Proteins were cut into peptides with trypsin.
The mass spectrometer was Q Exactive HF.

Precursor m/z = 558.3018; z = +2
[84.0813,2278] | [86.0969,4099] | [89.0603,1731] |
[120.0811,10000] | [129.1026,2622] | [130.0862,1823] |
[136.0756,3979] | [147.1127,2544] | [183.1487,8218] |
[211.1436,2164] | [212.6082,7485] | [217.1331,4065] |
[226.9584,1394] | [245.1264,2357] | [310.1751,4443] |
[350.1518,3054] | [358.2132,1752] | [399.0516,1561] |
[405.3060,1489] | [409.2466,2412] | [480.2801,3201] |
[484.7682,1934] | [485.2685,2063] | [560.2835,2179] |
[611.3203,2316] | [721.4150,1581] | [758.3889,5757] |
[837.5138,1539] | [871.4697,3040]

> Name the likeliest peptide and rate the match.
FPLFMAVYK - 99%

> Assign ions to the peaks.
147.1127 y1, 310.1751 y2, 409.2466 y3, 480.2801 y4, 611.3203 y5, 758.3889 y6, 871.4697 y7, 484.7682 y8 2+, 245.1264 b2, 358.2132 b3, 129.1026 y1-H2O, 130.0862 y1-NH3, 217.1331 a2, 183.1487 int(PL-CO), 211.1436 int(PL), 350.1518 int(FMA), 84.0813 K-NH3 immonium, 86.0969 L/I immonium, 120.0811 F immonium, 136.0756 Y immonium, 485.2685 y8 2+ isotope

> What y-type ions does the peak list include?
y1, y2, y3, y4, y5, y6, y7 and y8.

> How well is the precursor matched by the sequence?
The mass error is +0.5 ppm, as the calculated m/z is 558.3015.

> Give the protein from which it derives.
Glycerol-3-phosphate dehydrogenase [NAD(+)], cytoplasmic (GPD1, P21695), residues 319 to 327.

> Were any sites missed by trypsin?
None were missed.